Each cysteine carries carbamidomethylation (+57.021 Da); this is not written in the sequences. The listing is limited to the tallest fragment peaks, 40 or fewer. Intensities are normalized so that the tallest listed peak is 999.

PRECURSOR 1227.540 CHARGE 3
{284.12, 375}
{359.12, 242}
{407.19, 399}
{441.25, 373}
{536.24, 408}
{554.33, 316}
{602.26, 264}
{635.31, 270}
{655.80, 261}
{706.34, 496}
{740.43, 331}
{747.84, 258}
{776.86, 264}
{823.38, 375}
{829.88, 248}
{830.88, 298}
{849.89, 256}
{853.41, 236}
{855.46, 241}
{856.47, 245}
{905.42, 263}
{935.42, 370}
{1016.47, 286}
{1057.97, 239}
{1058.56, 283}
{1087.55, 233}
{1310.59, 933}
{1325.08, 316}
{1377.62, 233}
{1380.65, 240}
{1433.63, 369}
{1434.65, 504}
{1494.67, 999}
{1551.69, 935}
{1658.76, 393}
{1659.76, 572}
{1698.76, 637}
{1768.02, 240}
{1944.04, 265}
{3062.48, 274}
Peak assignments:
m/z 407.19: y3
m/z 536.24: y4
m/z 635.31: y5
m/z 706.34: y6
m/z 853.41: y7
m/z 1310.59: y12
m/z 655.80: y12++
m/z 1494.67: y14
m/z 747.84: y14++
m/z 1551.69: y15
m/z 1698.76: y16
m/z 849.89: y16++
m/z 935.42: b9
m/z 602.26: b6-H2O
m/z 1016.47: b10-H2O
Likeliest peptide: TTGCSLSEVVDMDTDGNTVFGPSPSSDAFAVEMEK
Estimated confidence: 90%
Other candidates: none
Modifications: only the fixed ones
Chemical formula: C153H238N38O61S3
Matched intensity: 48%
Bonds covered: 10 of 34
Taxon: Sparus aurata
Measured neutral mass: 3679.598 Da
Stretches of unproven order: T1-V9, V10-V19, P22-S23, P24-A28, M33-K35
Looks chimeric with: GIQDDFPGVPTHLDAAVECPQGECMTDSVLFFK (3+, m/z 1227.56): y3 441.25, y4 554.33, y6 740.43, y7 855.46, y9 1087.55, y12 1433.63, y14 1658.76

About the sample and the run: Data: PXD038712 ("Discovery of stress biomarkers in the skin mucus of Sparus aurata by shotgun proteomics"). Derived from Sparus aurata. Sample conditions: material: skin mucus; treatment: hypoxia. The enzyme used for digestion was trypsin. Which instrument? Q Exactive.